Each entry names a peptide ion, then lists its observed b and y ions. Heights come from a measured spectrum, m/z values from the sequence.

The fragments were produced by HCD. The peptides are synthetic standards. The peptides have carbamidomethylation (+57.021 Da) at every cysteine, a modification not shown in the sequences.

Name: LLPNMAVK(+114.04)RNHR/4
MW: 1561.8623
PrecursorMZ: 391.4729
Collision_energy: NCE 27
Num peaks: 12
175.119 11 y1
227.175 11 b2
312.178 2 y2
412.734 5 y5(2+)
426.221 2 y3
446.239 67 y10(3+)
462.268 18 y6(2+)
483.933 1 y11(3+)
497.786 25 y7(2+)
563.307 51 y8(2+)
620.328 100 y9(2+)
668.854 7 y10(2+)

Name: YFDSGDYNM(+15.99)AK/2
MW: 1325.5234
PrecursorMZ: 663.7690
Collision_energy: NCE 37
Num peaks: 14
147.113 44 y1
218.150 54 y2
311.139 73 b2
365.185 100 y3
426.166 46 b3
479.228 81 y4
642.292 81 y5
685.246 6 b6
757.319 19 y6
814.340 48 y7
901.372 69 y8
962.353 2 b8
1016.399 79 y9
1163.467 12 y10

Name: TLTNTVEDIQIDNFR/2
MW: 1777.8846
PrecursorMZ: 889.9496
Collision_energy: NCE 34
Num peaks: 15
175.119 27 y1
215.139 29 b2
316.187 8 b3
322.187 12 y2
436.230 45 y3
551.257 25 y4
664.341 27 y5
792.400 40 y6
905.484 56 y7
1020.511 40 y8
1149.553 100 y9
1248.622 46 y10
1349.670 22 y11
1463.713 18 y12
1564.760 17 y13

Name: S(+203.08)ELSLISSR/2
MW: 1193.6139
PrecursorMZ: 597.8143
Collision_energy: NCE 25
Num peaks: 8
175.119 3 y1
262.151 10 y2
349.183 51 y3
388.237 17 y7(2+)
462.267 62 y4
575.351 33 y5
662.383 100 y6
775.467 95 y7

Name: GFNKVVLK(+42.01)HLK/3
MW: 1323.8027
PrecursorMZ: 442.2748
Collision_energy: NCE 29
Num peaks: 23
147.113 25 y1
199.132 7 y3(2+)
205.097 25 b2
260.197 22 y2
284.184 8 y4(2+)
319.140 8 b3
340.726 22 y5(2+)
390.261 12 y6(2+)
397.256 49 y3
439.795 12 y7(2+)
447.235 15 b4
503.842 34 y8(2+)
533.314 7 b9(2+)
546.303 71 b5
560.864 93 y9(2+)
567.361 91 y4
634.398 6 y10(2+)
645.372 42 b6
680.445 100 y5
758.456 10 b7
779.514 89 y6
878.582 61 y7
928.561 8 b8

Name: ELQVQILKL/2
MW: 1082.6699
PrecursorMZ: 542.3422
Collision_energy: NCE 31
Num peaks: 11
132.102 23 y1
243.134 22 b2
260.197 100 y2
371.193 21 b3
373.281 41 y3
470.261 12 b4
486.365 27 y4
614.424 41 y5
711.404 10 b6
713.492 51 y6
841.551 38 y7

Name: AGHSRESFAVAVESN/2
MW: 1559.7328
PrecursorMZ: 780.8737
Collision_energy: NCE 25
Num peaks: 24
133.061 10 y1
220.093 21 y2
266.125 2 b3
349.135 17 y3
448.204 11 y4
472.223 12 b9(2+)
519.241 17 y5
521.757 35 b10(2+)
557.275 100 b11(2+)
606.810 42 b12(2+)
618.309 4 y6
638.300 1 b6
671.331 54 b13(2+)
689.346 2 y7
714.847 23 b14(2+)
716.844 4 y13(2+)
725.333 2 b7
872.401 6 b8
943.438 11 b9
1042.506 36 b10
1113.544 25 b11
1212.612 27 b12
1295.623 1 y12
1341.655 10 b13

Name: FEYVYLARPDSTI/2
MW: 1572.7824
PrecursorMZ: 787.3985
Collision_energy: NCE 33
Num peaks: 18
132.102 2 y1
233.150 3 y2
277.118 100 b2
440.182 46 b3
532.261 12 y5
539.250 6 b4
671.327 2 b11(2+)
688.362 16 y6
702.313 1 b5
759.400 39 y7
872.484 37 y8
886.435 2 b7
1035.547 89 y9
1042.536 11 b8
1134.615 28 y10
1254.615 2 b10
1297.679 22 y11
1426.721 2 y12

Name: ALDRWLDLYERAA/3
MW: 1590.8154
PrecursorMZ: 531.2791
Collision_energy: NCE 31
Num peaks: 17
161.092 34 y2
185.128 22 b2
305.153 10 y5(2+)
317.193 16 y3
435.727 9 b7(2+)
446.236 70 y4
456.257 9 b4
609.299 98 y5
642.336 14 b5
646.841 16 y10(2+)
704.354 100 y11(2+)
722.383 40 y6
755.420 12 b6
760.896 18 y12(2+)
837.410 36 y7
870.447 64 b7
983.531 14 b8

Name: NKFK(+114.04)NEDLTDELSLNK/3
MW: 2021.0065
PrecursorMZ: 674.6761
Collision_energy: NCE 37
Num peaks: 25
147.113 26 y1
243.145 25 b2
261.156 100 y2
374.240 37 y3
390.214 18 b3
438.222 3 b6(2+)
461.272 80 y4
495.736 13 b7(2+)
552.278 3 b8(2+)
574.356 37 y5
602.801 1 b9(2+)
632.351 7 b4
660.315 4 b10(2+)
703.398 29 y6
746.394 6 b5
818.425 42 y7
875.437 8 b6
919.473 36 y8
990.464 21 b7
1032.557 7 y9
1103.548 4 b8
1147.584 4 y10
1276.627 2 y11
1319.623 1 b10
1390.670 3 y12

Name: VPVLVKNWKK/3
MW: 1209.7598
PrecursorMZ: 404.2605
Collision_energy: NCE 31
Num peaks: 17
147.113 36 y1
197.128 64 b2
275.208 8 y2
288.169 3 y4(2+)
296.197 2 b3
352.216 6 y5(2+)
401.750 11 y6(2+)
409.281 9 b4
458.292 59 y7(2+)
461.287 11 y3
507.827 53 y8(2+)
556.353 100 y9(2+)
575.330 21 y4
703.425 29 y5
802.493 32 y6
915.577 43 y7
1014.646 7 y8

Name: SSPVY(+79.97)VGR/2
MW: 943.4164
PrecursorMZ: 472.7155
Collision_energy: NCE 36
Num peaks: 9
175.071 11 b2
175.119 12 y1
232.140 14 y2
331.209 18 y3
337.157 5 y5(2+)
385.683 87 y6(2+)
574.238 100 y4
673.307 92 y5
770.360 47 y6

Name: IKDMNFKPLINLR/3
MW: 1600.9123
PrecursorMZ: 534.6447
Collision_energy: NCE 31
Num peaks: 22
175.119 8 y1
242.186 7 b2
288.203 3 y2
357.213 4 b3
363.237 27 y6(2+)
402.246 6 y3
427.285 5 y7(2+)
488.254 1 b4
515.330 15 y4
544.302 1 b9(2+)
557.840 6 y9(2+)
602.297 2 b5
623.360 12 y10(2+)
628.414 9 y5
680.874 67 y11(2+)
725.467 100 y6
744.921 43 y12(2+)
749.365 7 b6
853.562 7 y7
877.460 4 b7
1000.630 3 y8
1114.673 2 y9